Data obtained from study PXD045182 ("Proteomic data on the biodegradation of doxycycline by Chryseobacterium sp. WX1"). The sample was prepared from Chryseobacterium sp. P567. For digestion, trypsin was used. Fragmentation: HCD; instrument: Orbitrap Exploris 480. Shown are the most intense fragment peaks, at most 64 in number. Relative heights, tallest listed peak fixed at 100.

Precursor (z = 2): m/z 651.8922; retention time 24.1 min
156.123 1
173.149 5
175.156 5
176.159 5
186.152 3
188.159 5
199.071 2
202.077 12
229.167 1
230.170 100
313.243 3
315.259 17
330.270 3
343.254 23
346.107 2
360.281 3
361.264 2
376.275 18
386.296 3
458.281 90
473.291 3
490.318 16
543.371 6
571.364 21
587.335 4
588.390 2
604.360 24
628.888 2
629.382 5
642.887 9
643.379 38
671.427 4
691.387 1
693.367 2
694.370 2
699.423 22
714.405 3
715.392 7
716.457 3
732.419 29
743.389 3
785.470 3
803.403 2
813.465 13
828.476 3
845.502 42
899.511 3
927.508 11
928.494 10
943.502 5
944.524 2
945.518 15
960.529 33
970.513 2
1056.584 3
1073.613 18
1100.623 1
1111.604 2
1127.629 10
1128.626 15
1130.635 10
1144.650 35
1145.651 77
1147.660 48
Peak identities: cleaved tag (230.170), a1 (315.259), b1 (343.254), y1 (376.275), b2 (458.281), y2-NH3 (473.291), y2 (490.318), a3 (543.371), b3 (571.364), y3-NH3 (587.335), y3 (604.360), prec-H2O(2+) (642.887), prec-NH3(2+) (643.379), a4 (671.427), b4 (699.423), y4-H2O (714.405), y4-NH3 (715.392), y4 (732.419), a5 (785.470), b5 (813.465), y5-NH3 (828.476), y5 (845.502), a6 (899.511), b6 (927.508), y6-NH3 (943.502), y6 (960.529)
Likeliest peptide: (+229.16)-LDIQNNK(+229.16) (95%)
Modifications: a TMT 6/10/11-plex tag on the N-terminus and a TMT 6/10/11-plex tag on K7; Molecular formula: C51[13C]8H101N13[15N]2O17; Mass error: -0.8 ppm; Explained intensity: 63%; Neutral mass: 1301.770 Da; Stretches of unproven order: none